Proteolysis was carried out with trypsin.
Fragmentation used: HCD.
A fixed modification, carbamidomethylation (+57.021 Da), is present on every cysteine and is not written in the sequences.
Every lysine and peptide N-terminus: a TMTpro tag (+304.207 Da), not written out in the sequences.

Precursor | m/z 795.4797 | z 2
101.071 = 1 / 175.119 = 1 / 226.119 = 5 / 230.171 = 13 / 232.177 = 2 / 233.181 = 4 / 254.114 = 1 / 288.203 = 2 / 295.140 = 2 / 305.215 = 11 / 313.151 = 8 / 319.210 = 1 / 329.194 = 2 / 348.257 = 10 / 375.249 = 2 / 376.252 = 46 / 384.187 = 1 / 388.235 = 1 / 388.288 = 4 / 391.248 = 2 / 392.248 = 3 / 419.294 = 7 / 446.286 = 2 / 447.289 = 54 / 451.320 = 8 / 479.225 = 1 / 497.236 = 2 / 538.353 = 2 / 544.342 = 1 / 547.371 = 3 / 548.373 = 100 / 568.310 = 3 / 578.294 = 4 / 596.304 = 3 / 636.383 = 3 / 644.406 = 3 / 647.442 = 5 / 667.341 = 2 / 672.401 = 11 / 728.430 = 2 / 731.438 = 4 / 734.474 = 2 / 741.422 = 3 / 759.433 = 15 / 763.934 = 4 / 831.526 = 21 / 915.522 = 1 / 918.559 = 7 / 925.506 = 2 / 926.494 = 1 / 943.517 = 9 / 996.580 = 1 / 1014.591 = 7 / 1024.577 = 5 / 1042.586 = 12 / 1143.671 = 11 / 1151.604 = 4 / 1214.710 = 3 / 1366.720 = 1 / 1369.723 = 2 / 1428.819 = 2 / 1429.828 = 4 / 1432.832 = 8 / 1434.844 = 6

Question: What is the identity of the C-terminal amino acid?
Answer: K, that is, lysine.

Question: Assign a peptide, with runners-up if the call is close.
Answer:
1. AAPQSPSVPK (0.99)

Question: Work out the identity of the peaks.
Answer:
ion	m/z
y1	451.320
y2	548.373
y3	647.442
y4	734.474
y5	831.526
y6	918.559
y8	1143.671
y9	1214.710
b1	376.252
b2	447.289
b3	544.342
b4	672.401
b5	759.433
b7	943.517
b8	1042.586
b5-H2O	741.422
b7-H2O	925.506
b7-NH3	926.494
b8-H2O	1024.577
a1	348.257
a2	419.294
a4	644.406
a5	731.438
a7	915.522
a8	1014.591
internal PQ	226.119
internal PQS-H2O	295.140
internal PQS	313.151
internal APQS	384.187
internal PQSPS	497.236
internal PQSPSV	596.304
Imm-Q	101.071
tag ion	305.215

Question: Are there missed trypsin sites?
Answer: Missed sites: 0.

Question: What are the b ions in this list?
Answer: b1, b2, b3, b4, b5, b7 and b8.

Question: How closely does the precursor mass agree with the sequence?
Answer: The calculated m/z is 795.4790, so the error is +0.9 ppm.